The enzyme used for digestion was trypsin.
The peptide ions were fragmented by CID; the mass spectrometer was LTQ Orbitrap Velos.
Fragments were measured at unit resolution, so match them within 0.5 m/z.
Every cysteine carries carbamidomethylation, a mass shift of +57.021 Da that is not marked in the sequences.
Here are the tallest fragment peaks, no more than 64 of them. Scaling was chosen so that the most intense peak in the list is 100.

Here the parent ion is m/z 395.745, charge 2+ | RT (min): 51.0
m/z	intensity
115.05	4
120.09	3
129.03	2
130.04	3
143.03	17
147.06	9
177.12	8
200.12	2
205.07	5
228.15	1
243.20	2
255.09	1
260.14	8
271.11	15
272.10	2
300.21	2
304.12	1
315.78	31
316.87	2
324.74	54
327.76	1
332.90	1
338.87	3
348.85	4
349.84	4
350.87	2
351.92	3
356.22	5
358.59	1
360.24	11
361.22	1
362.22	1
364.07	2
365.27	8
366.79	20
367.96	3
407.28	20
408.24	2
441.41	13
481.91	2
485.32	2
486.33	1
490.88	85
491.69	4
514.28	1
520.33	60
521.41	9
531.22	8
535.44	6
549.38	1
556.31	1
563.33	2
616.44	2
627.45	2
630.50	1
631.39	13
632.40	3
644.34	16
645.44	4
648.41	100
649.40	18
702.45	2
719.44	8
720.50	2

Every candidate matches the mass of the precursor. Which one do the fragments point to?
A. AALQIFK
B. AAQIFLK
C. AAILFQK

Selected: B, AAQIFLK. Matched ions (b and y): 9 for A, 12 for B and 8 for C.

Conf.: high, 99%
Matched peaks: 648.41 is y5; 520.33 is y4; 324.74 is y5++; 407.28 is y3; 649.40 is y5 isotope; 143.03 is b2; 644.34 is b6; 271.11 is b3; 631.39 is y5-NH3; 360.24 is y6++; 147.06 is y1; 521.41 is y4 isotope; 531.22 is b5; 719.44 is y6; 260.14 is y2; 356.22 is a4; 645.44 is b6 isotope; 115.05 is a2; 130.04 is y1-NH3; 120.09 is immonium F; 632.40 is y5-NH3 isotope; 408.24 is y3 isotope; 129.03 is y1-H2O; 720.50 is y6 isotope